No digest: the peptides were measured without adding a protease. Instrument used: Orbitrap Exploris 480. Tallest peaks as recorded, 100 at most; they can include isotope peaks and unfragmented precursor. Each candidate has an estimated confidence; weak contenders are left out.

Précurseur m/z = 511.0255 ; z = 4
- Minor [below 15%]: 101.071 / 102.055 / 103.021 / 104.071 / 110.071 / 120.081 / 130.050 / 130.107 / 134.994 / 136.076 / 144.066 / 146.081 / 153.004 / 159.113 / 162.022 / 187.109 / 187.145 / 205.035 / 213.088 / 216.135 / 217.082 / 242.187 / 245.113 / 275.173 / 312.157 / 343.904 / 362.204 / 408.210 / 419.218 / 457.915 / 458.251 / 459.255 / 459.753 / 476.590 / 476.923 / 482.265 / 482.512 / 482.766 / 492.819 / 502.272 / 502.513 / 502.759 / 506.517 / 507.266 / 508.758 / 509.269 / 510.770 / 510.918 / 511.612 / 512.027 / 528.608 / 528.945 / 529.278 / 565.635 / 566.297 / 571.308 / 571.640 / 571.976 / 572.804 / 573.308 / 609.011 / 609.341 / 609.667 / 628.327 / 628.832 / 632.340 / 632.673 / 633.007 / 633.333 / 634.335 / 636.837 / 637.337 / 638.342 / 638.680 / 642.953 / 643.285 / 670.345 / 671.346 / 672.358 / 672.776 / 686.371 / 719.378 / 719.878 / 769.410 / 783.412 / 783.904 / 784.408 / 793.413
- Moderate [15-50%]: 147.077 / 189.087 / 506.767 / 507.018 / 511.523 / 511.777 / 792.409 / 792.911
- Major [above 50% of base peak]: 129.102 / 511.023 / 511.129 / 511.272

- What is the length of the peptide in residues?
  17 residues.

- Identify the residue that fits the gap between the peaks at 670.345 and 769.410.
  The two peaks differ by 99.065; this matches valine (V), residue mass 99.068.

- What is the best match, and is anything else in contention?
  DTIKPDVQKSKEYFSKQ
Chance of being right: 99%

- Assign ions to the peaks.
  511.272 [p++++ isotope], 511.023 [p++++], 511.523 [p++++ 2nd isotope], 506.767 [p-NH3++++], 792.409 [y13++], 511.777 [p++++ 3rd isotope], 792.911 [y13++ isotope], 507.018 [p-NH3++++ isotope], 189.087 [a2], 147.077 [y1], 670.345 [b6], 130.050 [y1-NH3], 571.640 [y14+++ isotope], 506.517 [p-H2O++++], 571.308 [y14+++], 457.915 [y11+++], 102.055 [imm. E], 509.269 [y4], 572.804 [y9++], 120.081 [imm. F], 101.071 [imm. Q], 217.082 [b2], 528.608 [y13+++], 793.413 [y13++ 2nd isotope], 507.266 [p-NH3++++ 2nd isotope], 528.945 [y13+++ isotope], 136.076 [imm. Y], 216.135 [KS internal], 573.308 [y9++ isotope], 362.204 [y3], 458.251 [y11+++ isotope], 783.904 [y13-NH3++], 783.412 [y13-H2O++], 628.327 [y10-NH3++], 482.265 [y16++++], 312.157 [b3-H2O], 482.512 [y16++++ isotope], 242.187 [IK internal], 671.346 [b6 isotope], 784.408 [y13-NH3++ isotope], 632.673 [b16+++ isotope], 571.976 [y14+++ 2nd isotope], 275.173 [y2], 636.837 [y10++], 632.340 [b16+++], 628.832 [y10-NH3++ isotope], 508.758 [y8++], 482.766 [y16++++ 2nd isotope], 637.337 [y10++ isotope], 769.410 [b7], 686.371 [y11++], 529.278 [y13+++ 2nd isotope], 633.007 [b16+++ 2nd isotope], 213.088 [PD internal]